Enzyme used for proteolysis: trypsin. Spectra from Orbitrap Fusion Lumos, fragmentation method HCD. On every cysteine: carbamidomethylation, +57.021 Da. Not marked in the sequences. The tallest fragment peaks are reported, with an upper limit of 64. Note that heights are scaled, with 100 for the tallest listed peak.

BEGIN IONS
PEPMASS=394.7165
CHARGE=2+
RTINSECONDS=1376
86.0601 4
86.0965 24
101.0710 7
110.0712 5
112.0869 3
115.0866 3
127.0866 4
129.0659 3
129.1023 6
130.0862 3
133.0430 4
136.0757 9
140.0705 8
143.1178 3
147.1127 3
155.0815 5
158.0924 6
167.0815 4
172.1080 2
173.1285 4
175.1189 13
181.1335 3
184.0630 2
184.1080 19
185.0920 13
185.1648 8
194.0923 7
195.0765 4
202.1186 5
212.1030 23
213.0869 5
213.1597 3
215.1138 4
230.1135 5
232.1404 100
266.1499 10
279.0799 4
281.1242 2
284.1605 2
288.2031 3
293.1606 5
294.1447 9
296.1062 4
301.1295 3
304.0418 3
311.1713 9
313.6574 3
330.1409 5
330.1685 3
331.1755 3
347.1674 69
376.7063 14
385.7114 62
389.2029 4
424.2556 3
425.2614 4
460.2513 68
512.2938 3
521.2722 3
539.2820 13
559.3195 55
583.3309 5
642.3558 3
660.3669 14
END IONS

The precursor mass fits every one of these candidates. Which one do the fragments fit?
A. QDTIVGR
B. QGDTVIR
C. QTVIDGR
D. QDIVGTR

QTVIDGR, labeled C.

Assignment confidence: 99%
Peak assignments: 86.0965: immonium L/I, 101.0710: a(1), 112.0869: immonium R-17, 158.0924: y(1)-17, 175.1189: y(1), 185.1648: internal-VI-28, 202.1186: a(2), 212.1030: b(2)-18, 213.0869: b(2)-17, 213.1597: internal-VI, 215.1138: y(2)-17, 230.1135: b(2), 232.1404: y(2), 311.1713: b(3)-18, 330.1409: y(3)-17, 347.1674: y(3), 385.7114: prec-18^2+, 424.2556: b(4)-18, 460.2513: y(4), 539.2820: b(5)-18, 559.3195: y(5), 642.3558: y(6)-18, 660.3669: y(6)